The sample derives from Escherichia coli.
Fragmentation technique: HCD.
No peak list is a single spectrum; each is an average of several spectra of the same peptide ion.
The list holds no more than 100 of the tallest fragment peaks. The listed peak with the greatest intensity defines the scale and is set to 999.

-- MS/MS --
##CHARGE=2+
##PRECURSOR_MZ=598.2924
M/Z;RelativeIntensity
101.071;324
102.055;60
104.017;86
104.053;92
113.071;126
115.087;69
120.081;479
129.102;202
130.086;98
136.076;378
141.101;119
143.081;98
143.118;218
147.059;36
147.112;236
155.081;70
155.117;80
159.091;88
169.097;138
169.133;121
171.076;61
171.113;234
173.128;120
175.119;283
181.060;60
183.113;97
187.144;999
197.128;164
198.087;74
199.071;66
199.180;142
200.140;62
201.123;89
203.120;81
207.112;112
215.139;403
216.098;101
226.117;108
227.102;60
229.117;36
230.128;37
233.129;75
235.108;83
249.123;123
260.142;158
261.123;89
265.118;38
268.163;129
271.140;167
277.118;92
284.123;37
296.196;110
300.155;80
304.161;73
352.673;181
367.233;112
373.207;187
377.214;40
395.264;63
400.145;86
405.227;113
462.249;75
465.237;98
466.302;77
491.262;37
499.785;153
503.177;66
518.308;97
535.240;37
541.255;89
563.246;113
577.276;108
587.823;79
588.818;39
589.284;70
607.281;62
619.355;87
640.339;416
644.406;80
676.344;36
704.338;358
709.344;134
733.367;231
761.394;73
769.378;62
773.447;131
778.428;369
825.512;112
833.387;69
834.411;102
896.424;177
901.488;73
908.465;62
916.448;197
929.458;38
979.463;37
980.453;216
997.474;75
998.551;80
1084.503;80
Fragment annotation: 175.119 y_1+, 462.249 y_3+, 577.276 y_4+, 676.344 y_5+, 733.367 y_6+, 896.424 y_7+, 171.113 b_2+, 300.155 b_3+, 143.118 a_2+, 589.284 parent-H2O++, 102.055 imm E, 136.076 imm Y
Peptide: VAEYGVDC[+71.0371]LR
Conf.: very likely
Formula: C51H82N14O17S
Source protein: 4-hydroxy-3-methylbut-2-en-1-yl diphosphate synthase (flavodoxin) (ispG, P62620)
Order not fixed by the main ion series: V1-A2, C8-L9